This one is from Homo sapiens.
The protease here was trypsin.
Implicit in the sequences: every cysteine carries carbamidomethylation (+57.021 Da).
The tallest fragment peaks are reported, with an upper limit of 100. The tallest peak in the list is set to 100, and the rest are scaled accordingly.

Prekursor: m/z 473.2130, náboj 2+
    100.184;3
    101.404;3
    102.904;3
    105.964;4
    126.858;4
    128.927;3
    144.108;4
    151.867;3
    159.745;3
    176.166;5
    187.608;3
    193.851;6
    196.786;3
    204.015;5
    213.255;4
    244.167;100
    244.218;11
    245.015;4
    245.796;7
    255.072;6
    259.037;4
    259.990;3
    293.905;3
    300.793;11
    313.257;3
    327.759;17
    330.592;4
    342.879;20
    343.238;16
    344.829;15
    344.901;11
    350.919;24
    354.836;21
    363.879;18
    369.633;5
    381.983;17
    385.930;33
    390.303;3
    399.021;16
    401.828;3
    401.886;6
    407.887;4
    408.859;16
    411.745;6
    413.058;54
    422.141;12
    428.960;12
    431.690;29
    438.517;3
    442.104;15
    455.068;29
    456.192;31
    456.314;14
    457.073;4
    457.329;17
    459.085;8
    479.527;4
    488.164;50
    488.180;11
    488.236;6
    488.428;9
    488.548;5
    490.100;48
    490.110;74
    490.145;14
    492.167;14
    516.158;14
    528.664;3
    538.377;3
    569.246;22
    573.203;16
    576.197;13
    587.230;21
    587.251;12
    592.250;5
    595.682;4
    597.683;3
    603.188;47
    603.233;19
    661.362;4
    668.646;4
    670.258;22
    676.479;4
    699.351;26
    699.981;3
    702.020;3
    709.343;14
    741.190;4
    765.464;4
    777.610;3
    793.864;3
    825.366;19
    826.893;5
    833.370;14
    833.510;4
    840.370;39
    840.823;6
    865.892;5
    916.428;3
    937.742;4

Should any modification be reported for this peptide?
Yes, it has phosphorylation on Y3.

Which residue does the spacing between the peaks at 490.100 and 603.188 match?
The residue mass of leucine or isoleucine (L/I) is 113.084, which matches the gap of 113.088.

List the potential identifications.
DMY(ph)LVPK (prob. 98%)

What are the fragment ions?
[(244.167, "y2"), (343.238, "y3"), (456.314, "y4"), (490.100, "b3"), (603.188, "b4"), (699.351, "y5")]